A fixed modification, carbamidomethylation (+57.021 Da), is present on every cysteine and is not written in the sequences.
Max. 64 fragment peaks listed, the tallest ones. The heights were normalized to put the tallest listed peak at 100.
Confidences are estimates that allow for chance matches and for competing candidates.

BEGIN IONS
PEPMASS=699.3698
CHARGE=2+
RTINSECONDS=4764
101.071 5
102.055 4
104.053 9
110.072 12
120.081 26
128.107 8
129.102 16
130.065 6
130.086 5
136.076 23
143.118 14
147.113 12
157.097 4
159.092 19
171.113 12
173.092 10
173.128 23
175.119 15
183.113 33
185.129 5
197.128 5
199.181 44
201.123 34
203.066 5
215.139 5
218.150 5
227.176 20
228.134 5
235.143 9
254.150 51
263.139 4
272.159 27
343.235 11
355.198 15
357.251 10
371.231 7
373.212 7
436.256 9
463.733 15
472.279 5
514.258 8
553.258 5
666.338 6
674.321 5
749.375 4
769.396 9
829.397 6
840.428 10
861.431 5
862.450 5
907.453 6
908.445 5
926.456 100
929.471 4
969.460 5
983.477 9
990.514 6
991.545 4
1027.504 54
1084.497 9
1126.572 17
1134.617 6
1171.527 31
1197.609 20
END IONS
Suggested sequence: VTAVTPYLCFAR (90%)
PTMs: only the fixed ones
Explained intensity: 58%
Bonds covered: 8 of 11
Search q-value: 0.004
Neutral mass: 1396.725 Da
Order not shown by the fragments: V1-T2, C9-A11
Peaks accounted for: 120.081 is imm(F), 136.076 is imm(Y), 143.118 is internal AV-CO, 171.113 is internal AV, 173.092 is internal TA, 173.128 is a2, 175.119 is y1, 183.113 is b2-H2O, 201.123 is b2, 254.150 is b3-H2O, 272.159 is b3, 343.235 is a4, 371.231 is b4, 463.733 is y7^2, 472.279 is b5, 514.258 is y8^2, 553.258 is y4, 666.338 is y5, 829.397 is y6, 926.456 is y7, 1027.504 is y8, 1126.572 is y9, 1197.609 is y10

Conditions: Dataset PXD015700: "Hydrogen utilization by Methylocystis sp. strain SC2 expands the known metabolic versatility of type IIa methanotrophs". Sampled organism(s): Methylocystis hydrogenophila. Experimental condition: strain: SC2; material: cells. Proteins were cut into peptides with trypsin. The data come from Q Exactive.